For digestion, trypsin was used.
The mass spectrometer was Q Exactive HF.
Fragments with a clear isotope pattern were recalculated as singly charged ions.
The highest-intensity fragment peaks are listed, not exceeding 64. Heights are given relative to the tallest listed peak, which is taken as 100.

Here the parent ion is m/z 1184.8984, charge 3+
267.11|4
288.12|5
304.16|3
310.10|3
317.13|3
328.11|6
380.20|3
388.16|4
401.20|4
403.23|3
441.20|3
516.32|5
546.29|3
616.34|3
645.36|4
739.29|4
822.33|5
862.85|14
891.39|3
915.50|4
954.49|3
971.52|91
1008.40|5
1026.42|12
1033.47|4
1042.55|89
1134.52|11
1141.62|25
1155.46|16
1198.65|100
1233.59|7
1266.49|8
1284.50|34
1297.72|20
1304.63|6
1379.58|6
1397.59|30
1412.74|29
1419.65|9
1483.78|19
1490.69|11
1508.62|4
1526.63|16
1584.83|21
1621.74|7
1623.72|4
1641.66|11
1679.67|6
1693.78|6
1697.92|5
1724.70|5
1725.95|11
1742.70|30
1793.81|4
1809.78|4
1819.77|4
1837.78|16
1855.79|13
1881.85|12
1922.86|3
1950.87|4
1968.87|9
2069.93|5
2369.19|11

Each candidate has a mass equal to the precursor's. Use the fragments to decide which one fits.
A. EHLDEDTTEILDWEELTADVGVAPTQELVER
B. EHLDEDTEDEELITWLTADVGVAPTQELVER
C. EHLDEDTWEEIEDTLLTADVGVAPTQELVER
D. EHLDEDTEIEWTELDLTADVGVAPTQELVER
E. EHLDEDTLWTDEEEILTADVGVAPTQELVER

C
How many b and y ions does each candidate match? 19 for A, 19 for B, 26 for C, 20 for D and 20 for E.

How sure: 99%
Peak annotations: 304.16 is y2 +ER, 403.23 is y3 +V, 516.32 is y4 +L, 645.36 is y5 +E, 971.52 is y8 +PTQ, 1042.55 is y9 +A, 1141.62 is y10 +V, 1198.65 is y11 +G, 1297.72 is y12 +V, 1412.74 is y13 +D, 1483.78 is y14 +A, 1584.83 is y15 +T, 1697.92 is y16 +L, 267.11 is b2 +EH, 380.20 is b3 +L, 739.29 is b6 +DED, 1026.42 is b8 +TW, 1155.46 is b9 +E, 1284.50 is b10 +E, 1397.59 is b11 +I, 1526.63 is b12 +E, 1641.66 is b13 +D, 1742.70 is b14 +T, 1855.79 is b15 +L, 1968.87 is b16 +L, 2069.93 is b17 +T, 954.49 is y8-NH3, 822.33 is b7-H2O, 1008.40 is b8-H2O, 1266.49 is b10-H2O, 1379.58 is b11-H2O, 1508.62 is b12-H2O, 1724.70 is b14-H2O, 862.85 is b14-H2O++, 1837.78 is b15-H2O, 1950.87 is b16-H2O, 288.12 is TAD internal, 401.20 is LTAD internal